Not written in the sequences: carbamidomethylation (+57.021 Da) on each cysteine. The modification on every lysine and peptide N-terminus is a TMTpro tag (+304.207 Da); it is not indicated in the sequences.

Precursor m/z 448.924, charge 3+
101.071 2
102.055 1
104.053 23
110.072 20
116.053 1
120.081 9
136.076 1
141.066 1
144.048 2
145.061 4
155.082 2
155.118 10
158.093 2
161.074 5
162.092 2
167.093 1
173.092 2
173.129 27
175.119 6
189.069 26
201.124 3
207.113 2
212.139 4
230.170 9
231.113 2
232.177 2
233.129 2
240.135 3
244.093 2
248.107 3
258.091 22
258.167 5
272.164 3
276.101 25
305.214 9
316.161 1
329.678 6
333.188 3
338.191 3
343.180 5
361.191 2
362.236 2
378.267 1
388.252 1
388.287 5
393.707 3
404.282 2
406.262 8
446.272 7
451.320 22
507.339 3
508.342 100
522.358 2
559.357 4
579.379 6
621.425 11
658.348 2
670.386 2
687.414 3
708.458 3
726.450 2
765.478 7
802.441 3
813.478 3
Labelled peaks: 175.119 = y1+ +R, 333.188 = y3+ +SA, 446.272 = y4+ +L, 559.357 = y5+ +I, 687.414 = y6+ +Q, 802.441 = y7+ +D, 406.262 = b1+ +T, 272.164 = b2++ +H, 658.348 = b3+ +D, 329.678 = b3++, 393.707 = b4++ +Q, 158.093 = y1-NH3+, 316.161 = y3-NH3+, 670.386 = y6-NH3+, 378.267 = a1+, 101.071 = imm(Q), 110.072 = imm(H), 305.214 = intact tag
Candidate: THDQILSAR (prob. 99%)
Bonds covered: 7 of 8 | Order not fixed by the main ion series: S7-A8

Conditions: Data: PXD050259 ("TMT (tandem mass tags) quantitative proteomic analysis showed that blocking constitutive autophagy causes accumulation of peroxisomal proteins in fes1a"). organism=Arabidopsis thaliana. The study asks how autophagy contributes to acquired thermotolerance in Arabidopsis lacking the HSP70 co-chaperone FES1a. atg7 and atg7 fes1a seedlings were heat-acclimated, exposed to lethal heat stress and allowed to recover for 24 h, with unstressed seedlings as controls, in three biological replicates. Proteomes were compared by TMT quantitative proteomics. The sample: material: seedlings; medium: MS solid medium. Digestion of the proteins employed trypsin. Mass spectrometer: Q Exactive HF. Fragmentation method: HCD.